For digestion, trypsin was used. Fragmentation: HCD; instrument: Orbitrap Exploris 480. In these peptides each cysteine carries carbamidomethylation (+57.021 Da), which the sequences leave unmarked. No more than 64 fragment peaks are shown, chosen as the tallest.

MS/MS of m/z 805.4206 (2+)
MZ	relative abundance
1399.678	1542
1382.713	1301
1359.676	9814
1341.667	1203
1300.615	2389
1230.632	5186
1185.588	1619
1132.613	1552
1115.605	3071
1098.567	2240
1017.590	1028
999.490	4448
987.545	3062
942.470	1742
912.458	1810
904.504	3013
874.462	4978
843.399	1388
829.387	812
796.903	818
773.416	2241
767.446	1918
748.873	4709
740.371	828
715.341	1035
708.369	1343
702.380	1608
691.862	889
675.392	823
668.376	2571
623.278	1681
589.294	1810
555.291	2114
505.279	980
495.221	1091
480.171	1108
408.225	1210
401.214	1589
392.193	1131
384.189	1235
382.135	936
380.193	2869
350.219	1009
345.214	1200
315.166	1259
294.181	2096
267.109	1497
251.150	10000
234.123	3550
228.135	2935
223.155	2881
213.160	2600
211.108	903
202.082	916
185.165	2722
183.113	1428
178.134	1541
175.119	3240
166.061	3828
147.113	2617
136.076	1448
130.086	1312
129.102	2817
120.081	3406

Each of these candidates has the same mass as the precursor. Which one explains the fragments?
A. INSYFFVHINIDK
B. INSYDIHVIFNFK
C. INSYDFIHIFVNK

B, that is, INSYDIHVIFNFK. Per candidate, the matched b and y ions number 7 for A, 15 for B and 8 for C.

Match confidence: near certain
Fragment ions: 120.081 is Imm-F | 904.504 is y7+ | 228.135 is b2+ | 129.102 is y1-H2O+ | 147.113 is y1+ | 668.376 is y5+ | 555.291 is y4+ | 294.181 is y2+ | 767.446 is y6+ | 942.470 is b8+ | 1185.588 is b10-NH3+ | 1132.613 is y9+ | 136.076 is Imm-Y | 843.399 is b7+ | 130.086 is y1-NH3+ | 1382.713 is y11+ | 315.166 is b3+ | 408.225 is y3+ | 480.171 is int NSYD | 1017.590 is y8+ | 350.219 is int IHV | 211.108 is b2-NH3+ | 691.862 is y11++ | 740.371 is y12-NH3++ | 796.903 is precursor-NH3++